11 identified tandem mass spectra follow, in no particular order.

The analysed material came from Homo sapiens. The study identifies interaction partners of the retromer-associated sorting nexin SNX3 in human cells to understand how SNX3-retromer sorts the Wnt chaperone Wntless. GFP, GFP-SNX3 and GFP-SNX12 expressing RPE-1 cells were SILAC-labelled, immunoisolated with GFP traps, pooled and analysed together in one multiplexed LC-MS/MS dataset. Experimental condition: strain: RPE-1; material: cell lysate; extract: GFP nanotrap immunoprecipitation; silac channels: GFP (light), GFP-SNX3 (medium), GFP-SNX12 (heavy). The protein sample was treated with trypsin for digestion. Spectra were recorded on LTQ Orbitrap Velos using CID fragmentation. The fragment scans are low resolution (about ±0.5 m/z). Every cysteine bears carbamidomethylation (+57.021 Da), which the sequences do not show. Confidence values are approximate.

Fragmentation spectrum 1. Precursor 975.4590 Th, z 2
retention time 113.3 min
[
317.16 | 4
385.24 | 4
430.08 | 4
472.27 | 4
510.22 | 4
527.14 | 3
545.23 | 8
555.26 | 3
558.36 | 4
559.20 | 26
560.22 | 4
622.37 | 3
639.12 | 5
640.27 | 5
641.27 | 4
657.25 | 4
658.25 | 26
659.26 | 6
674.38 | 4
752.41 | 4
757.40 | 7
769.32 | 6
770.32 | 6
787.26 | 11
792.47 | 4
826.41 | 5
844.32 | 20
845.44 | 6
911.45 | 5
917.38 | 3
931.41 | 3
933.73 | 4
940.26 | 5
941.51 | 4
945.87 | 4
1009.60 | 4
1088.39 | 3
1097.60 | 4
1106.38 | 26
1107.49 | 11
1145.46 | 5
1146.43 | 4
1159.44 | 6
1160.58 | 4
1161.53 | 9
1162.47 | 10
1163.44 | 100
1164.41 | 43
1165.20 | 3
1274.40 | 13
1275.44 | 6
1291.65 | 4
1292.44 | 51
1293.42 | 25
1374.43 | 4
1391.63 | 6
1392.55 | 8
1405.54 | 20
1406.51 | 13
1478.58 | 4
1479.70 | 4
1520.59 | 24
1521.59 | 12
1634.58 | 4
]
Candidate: SNDIDLEGFDSVVSSTEK[+8.0142] (firm, 99%)
PTMs: a heavy SILAC label on K18
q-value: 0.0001
Ion assignments: 317.16 -> b3, 385.24 -> y3, 430.08 -> b4, 472.27 -> y4, 527.14 -> b5-H2O, 545.23 -> b5, 559.20 -> y5, 560.22 -> y5 isotope, 658.25 -> b6 or y6, 757.40 -> y7, 769.32 -> b7-H2O, 787.26 -> b7, 844.32 -> b8 or y8, 941.51 -> y9-H2O, 1106.38 -> b10 or y10, 1145.46 -> y11-H2O, 1163.44 -> y11, 1164.41 -> y11 isotope, 1274.40 -> b12-H2O, 1292.44 -> y12 or b12, 1374.43 -> b13-NH3, 1391.63 -> b13, 1405.54 -> y13, 1406.51 -> y13 isotope, 1478.58 -> b14, 1479.70 -> b14 isotope, 1520.59 -> y14, 1521.59 -> y14 isotope

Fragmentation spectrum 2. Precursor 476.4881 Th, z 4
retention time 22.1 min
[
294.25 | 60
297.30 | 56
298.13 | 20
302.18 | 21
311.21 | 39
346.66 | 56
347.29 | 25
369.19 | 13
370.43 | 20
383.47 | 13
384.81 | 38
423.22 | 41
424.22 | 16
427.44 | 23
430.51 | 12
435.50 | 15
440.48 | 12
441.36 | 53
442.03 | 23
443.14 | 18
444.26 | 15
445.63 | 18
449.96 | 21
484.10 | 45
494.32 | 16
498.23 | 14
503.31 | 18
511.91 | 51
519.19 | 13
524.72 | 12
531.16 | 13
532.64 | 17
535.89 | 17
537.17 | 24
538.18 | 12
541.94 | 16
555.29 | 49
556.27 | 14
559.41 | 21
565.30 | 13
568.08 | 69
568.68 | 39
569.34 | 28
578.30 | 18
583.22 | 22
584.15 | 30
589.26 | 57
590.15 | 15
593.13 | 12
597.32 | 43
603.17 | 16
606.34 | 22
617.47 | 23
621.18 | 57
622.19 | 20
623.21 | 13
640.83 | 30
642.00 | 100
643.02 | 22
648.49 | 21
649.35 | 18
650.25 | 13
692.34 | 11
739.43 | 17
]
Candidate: HCADHFLNSEHK[+4.0251]EIR[+6.0201] (firm, 99%)
PTMs: a SILAC label on K12 and a heavy SILAC label on R15
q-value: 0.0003
Ion assignments: 294.25 -> y2, 311.21 -> b5^2+, 346.66 -> y5^2+, 369.19 -> b3, 384.81 -> b6^2+, 423.22 -> y3, 424.22 -> y3 isotope, 441.36 -> b7^2+, 484.10 -> b4, 498.23 -> b8^2+, 511.91 -> y8^2+, 541.94 -> b9^2+, 555.29 -> y4, 556.27 -> y4 isotope, 568.68 -> y9^2+, 589.26 -> y14^3+, 603.17 -> b5-H2O, 606.34 -> b10^2+, 621.18 -> b5, 622.19 -> b5 isotope, 642.00 -> y10^2+, 692.34 -> y5

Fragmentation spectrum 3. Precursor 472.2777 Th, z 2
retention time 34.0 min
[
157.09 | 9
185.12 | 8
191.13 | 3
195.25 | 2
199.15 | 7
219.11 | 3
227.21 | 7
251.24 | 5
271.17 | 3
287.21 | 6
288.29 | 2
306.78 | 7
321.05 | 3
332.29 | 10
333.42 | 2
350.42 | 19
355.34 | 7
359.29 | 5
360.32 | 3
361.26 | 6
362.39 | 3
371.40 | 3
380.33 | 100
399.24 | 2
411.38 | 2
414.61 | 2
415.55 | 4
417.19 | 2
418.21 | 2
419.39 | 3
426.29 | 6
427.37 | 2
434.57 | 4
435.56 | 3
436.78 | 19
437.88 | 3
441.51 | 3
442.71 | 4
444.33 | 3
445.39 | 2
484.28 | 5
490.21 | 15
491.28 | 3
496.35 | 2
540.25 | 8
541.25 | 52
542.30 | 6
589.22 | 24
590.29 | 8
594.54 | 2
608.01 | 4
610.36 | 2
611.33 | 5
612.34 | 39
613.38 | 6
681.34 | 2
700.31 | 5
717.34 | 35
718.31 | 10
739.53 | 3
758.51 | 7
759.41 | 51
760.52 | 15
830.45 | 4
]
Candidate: AIFAGYK[+8.0142]R[+10.0083] (firm, 99%)
PTMs: a heavy SILAC label on K7 and a heavy SILAC label on R8
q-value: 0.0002
Ion assignments: 157.09 -> a2, 185.12 -> y1 or b2, 332.29 -> b3, 380.33 -> y6^2+ or b7^2+, 436.78 -> y7^2+, 484.28 -> y3, 541.25 -> y4, 542.30 -> y4 isotope, 612.34 -> y5, 613.38 -> y5 isotope, 759.41 -> y6, 760.52 -> y6 isotope

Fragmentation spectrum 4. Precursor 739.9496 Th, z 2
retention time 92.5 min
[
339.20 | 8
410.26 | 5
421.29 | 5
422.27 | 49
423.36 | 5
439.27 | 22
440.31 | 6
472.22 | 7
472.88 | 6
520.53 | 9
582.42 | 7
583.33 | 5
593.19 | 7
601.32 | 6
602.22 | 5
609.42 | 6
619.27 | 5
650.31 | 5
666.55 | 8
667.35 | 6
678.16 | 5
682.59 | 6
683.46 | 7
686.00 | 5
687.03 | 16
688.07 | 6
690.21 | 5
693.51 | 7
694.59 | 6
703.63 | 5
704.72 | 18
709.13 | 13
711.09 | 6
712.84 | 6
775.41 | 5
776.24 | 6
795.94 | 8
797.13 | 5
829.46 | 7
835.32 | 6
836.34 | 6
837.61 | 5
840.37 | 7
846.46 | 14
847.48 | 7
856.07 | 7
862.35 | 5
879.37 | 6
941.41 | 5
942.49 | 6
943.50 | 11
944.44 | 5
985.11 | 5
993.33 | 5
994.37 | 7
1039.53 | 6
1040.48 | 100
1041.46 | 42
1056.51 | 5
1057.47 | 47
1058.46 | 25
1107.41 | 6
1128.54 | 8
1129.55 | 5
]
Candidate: LYR[+6.0201]PPPVLDALGR[+6.0201] (firm, 99%)
PTMs: a heavy SILAC label on R3 and a heavy SILAC label on R13
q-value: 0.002
Ion assignments: 421.29 -> b3-H2O, 422.27 -> y4, 423.36 -> y4 isotope, 439.27 -> b3, 440.31 -> b3 isotope, 650.31 -> y6, 846.46 -> y8, 847.48 -> y8 isotope, 942.49 -> b8, 943.50 -> y9, 944.44 -> y9 isotope, 1039.53 -> b9-H2O, 1040.48 -> y10, 1041.46 -> y10 isotope, 1057.47 -> b9, 1058.46 -> b9 isotope, 1128.54 -> b10, 1129.55 -> b10 isotope

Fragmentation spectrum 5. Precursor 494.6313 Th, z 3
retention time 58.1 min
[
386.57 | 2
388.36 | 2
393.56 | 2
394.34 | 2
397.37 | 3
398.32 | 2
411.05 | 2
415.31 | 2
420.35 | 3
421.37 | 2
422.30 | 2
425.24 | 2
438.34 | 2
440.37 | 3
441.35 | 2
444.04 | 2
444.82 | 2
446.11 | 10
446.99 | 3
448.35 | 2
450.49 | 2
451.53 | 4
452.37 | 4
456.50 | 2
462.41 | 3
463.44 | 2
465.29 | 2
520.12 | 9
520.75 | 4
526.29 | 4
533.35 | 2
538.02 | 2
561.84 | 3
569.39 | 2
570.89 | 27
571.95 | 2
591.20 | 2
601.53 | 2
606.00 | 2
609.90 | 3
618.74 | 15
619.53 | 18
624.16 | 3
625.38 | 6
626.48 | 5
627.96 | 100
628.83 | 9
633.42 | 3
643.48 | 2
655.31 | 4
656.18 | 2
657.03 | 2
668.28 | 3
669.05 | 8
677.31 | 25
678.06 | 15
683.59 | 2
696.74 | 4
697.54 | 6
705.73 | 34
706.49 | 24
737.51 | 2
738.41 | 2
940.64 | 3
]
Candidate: AGVNTVTTLVENK[+4.0251]K[+4.0251] (firm, 99%)
PTMs: a SILAC label on K13 and a SILAC label on K14
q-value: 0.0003
Ion assignments: 397.37 -> y3, 446.11 -> y12-H2O^3+, 520.12 -> y9^2+, 526.29 -> y4, 570.89 -> y10^2+, 627.96 -> y11^2+, 677.31 -> y12^2+, 705.73 -> y13^2+, 940.64 -> y8

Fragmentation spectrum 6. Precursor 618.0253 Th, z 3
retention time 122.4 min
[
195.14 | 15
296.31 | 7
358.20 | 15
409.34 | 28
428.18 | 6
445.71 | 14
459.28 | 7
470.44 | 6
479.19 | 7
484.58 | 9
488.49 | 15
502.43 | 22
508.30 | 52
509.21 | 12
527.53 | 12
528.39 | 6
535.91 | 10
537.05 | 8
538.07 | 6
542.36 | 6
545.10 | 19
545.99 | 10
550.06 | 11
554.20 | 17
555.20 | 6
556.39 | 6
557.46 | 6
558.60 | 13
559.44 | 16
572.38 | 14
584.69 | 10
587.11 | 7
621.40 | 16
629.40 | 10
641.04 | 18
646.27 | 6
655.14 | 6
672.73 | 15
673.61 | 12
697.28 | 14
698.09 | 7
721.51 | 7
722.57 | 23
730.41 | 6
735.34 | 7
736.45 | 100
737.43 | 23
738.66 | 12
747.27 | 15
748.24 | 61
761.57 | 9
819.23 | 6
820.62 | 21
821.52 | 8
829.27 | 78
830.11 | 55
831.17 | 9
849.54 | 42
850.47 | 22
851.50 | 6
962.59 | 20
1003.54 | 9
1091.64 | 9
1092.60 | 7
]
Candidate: GHYTIGK[+4.0251]EIIDLVLDR[+6.0201] (firm, 99%)
PTMs: a SILAC label on K7 and a heavy SILAC label on R16
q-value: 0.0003
Ion assignments: 195.14 -> b2, 296.31 -> y2, 358.20 -> b3, 409.34 -> y3, 445.71 -> b8^2+, 459.28 -> b4, 502.43 -> b9^2+, 508.30 -> y4, 509.21 -> y4 isotope, 550.06 -> b10-H2O^2+, 554.20 -> b5-H2O, 555.20 -> b5-H2O isotope, 572.38 -> b5, 621.40 -> y5, 629.40 -> b6, 641.04 -> y11^2+, 722.57 -> b13^2+, 736.45 -> y6, 737.43 -> y6 isotope, 748.24 -> y13^2+, 761.57 -> b7, 820.62 -> y14-H2O^2+, 829.27 -> y14^2+, 849.54 -> y7, 850.47 -> y7 isotope, 962.59 -> y8, 1003.54 -> b9, 1091.64 -> y9, 1092.60 -> y9 isotope

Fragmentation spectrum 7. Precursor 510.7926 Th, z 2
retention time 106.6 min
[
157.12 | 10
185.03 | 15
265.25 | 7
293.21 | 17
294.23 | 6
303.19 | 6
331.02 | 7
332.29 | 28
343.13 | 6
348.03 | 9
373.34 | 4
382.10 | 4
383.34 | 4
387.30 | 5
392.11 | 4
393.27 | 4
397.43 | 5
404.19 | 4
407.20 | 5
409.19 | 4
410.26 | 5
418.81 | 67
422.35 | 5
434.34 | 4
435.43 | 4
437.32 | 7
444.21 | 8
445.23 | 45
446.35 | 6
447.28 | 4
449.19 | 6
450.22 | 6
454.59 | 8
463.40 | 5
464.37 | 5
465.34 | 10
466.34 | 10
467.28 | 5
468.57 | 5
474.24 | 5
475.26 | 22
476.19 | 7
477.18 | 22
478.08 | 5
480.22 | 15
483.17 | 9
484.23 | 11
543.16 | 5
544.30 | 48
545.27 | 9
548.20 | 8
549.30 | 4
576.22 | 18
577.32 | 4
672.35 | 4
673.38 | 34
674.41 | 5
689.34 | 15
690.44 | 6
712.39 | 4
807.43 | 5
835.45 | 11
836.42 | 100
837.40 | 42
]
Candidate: AIYEVLFR[+10.0083] (firm, 99%)
PTMs: a heavy SILAC label on R8
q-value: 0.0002
Ion assignments: 157.12 -> a2, 185.03 -> y1 or b2, 332.29 -> y2, 348.03 -> b3, 418.81 -> y6^2+, 445.23 -> y3, 446.35 -> y3 isotope, 449.19 -> a4, 475.26 -> y7^2+, 477.18 -> b4, 478.08 -> b4 isotope, 544.30 -> y4, 545.27 -> y4 isotope, 576.22 -> b5, 577.32 -> b5 isotope, 673.38 -> y5, 674.41 -> y5 isotope, 689.34 -> b6, 690.44 -> b6 isotope, 836.42 -> y6, 837.40 -> y6 isotope

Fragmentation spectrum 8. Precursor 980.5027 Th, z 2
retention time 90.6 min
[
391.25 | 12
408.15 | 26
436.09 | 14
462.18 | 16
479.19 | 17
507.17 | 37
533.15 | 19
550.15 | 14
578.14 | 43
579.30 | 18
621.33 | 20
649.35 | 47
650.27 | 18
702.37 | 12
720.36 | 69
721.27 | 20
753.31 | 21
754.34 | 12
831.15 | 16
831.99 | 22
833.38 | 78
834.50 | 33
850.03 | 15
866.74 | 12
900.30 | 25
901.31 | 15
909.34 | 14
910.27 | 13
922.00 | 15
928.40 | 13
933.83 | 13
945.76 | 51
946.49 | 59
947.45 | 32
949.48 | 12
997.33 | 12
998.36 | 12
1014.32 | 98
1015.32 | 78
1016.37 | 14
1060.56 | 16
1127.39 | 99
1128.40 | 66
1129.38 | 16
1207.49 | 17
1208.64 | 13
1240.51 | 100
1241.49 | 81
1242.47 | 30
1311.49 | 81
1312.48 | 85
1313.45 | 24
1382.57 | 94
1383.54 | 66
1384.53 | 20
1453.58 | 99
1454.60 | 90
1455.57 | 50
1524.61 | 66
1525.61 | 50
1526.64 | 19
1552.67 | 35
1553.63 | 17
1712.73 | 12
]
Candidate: VQAHAAAALINFTEDCPK[+4.0251] (firm, 99%)
PTMs: a SILAC label on K18
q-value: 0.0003
Ion assignments: 408.15 -> y3, 436.09 -> b4, 479.19 -> a5, 507.17 -> b5, 550.15 -> a6, 578.14 -> b6, 579.30 -> b6 isotope, 649.35 -> b7, 650.27 -> b7 isotope, 702.37 -> b8-H2O, 720.36 -> b8, 721.27 -> b8 isotope, 753.31 -> y6, 754.34 -> y6 isotope, 833.38 -> b9, 834.50 -> b9 isotope, 866.74 -> y16^2+, 900.30 -> y7, 901.31 -> y7 isotope, 922.00 -> y17-H2O^2+, 928.40 -> b10-H2O, 946.49 -> b10, 947.45 -> b10 isotope, 997.33 -> y8-NH3, 1014.32 -> y8, 1015.32 -> y8 isotope, 1060.56 -> b11, 1127.39 -> y9, 1128.40 -> y9 isotope, 1207.49 -> b12, 1208.64 -> b12 isotope, 1240.51 -> y10, 1241.49 -> y10 isotope, 1311.49 -> y11, 1382.57 -> y12, 1383.54 -> y12 isotope, 1453.58 -> y13, 1454.60 -> y13 isotope, 1524.61 -> y14, 1525.61 -> y14 isotope, 1552.67 -> b15, 1553.63 -> b15 isotope, 1712.73 -> b16

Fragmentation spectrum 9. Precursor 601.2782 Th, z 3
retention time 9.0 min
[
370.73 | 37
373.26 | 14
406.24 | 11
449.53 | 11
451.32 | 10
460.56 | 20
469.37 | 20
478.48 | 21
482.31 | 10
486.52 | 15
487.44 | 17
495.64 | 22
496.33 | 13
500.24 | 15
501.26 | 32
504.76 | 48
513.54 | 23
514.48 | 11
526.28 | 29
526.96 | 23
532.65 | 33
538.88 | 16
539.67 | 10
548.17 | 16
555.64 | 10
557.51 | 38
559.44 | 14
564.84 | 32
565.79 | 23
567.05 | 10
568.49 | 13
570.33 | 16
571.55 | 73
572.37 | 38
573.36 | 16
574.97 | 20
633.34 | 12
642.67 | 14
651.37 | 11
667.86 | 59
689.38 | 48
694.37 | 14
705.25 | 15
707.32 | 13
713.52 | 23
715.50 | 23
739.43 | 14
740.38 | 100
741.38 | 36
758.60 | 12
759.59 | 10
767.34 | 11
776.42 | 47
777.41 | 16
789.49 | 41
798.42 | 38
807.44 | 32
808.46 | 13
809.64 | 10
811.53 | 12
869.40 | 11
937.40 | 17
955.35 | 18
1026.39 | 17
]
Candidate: STPK[+8.0142]EDDSSASTSQSTR[+10.0083] (firm, 99%)
PTMs: a heavy SILAC label on K4 and a heavy SILAC label on R17
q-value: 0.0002
Ion assignments: 373.26 -> y3, 478.48 -> b9^2+, 501.26 -> y4, 557.51 -> b11^2+, 570.33 -> y5-H2O, 651.37 -> b13^2+, 689.38 -> y6, 715.50 -> b14^2+, 776.42 -> y7, 777.41 -> y7 isotope, 807.44 -> y15^2+, 955.35 -> b9, 1026.39 -> b10

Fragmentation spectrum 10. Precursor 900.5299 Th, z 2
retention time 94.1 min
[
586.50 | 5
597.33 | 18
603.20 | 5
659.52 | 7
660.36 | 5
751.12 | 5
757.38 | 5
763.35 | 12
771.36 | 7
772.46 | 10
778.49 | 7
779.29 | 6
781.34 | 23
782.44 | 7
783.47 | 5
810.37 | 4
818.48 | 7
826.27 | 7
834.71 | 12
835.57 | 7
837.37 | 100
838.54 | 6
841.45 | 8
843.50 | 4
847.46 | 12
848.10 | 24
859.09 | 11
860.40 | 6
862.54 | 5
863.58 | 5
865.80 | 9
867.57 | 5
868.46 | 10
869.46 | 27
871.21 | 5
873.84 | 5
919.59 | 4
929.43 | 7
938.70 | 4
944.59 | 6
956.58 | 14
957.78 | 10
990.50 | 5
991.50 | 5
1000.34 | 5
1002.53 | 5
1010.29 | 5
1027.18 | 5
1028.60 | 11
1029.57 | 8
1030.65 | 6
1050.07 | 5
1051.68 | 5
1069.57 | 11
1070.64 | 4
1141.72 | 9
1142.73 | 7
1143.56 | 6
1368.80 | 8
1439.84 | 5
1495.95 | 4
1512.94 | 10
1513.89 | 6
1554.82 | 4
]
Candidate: K[+4.0251]LDAGNQLALIEELHK[+4.0251] (firm, 99%)
PTMs: a SILAC label on K1 and a SILAC label on K16
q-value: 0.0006
Ion assignments: 659.52 -> y5, 772.46 -> y6, 834.71 -> y15^2+, 867.57 -> y7-H2O, 868.46 -> y7-NH3, 956.58 -> y8, 957.78 -> y8 isotope, 1028.60 -> b10, 1029.57 -> b10 isotope, 1051.68 -> y9-H2O, 1069.57 -> y9, 1070.64 -> y9 isotope, 1141.72 -> b11, 1142.73 -> b11 isotope, 1368.80 -> y12, 1439.84 -> y13, 1512.94 -> b14, 1513.89 -> b14 isotope, 1554.82 -> y14

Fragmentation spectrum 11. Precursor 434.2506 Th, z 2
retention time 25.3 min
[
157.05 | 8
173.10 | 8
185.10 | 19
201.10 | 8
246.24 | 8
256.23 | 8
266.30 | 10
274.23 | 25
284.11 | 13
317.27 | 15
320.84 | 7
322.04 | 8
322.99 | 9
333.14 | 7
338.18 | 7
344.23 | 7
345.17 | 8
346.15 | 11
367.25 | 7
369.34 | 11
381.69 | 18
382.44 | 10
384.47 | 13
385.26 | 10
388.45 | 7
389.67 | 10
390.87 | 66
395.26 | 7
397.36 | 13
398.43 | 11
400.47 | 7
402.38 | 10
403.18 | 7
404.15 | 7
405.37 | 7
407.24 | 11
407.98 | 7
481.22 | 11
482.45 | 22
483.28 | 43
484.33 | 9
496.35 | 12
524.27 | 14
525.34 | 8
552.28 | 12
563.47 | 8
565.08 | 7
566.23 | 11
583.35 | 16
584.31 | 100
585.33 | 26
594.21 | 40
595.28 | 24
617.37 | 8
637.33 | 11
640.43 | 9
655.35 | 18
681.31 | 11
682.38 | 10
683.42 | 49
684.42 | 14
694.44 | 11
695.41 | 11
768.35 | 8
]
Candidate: SPVTNIAR[+10.0083] (firm, 99%)
PTMs: a heavy SILAC label on R8
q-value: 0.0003
Ion assignments: 157.05 -> a2, 185.10 -> b2 or y1, 256.23 -> y2 or a3, 284.11 -> b3, 367.25 -> b4-H2O, 369.34 -> y3, 390.87 -> y7^2+, 481.22 -> b5-H2O, 483.28 -> y4, 484.33 -> y4 isotope, 584.31 -> y5, 585.33 -> y5 isotope, 683.42 -> y6, 684.42 -> y6 isotope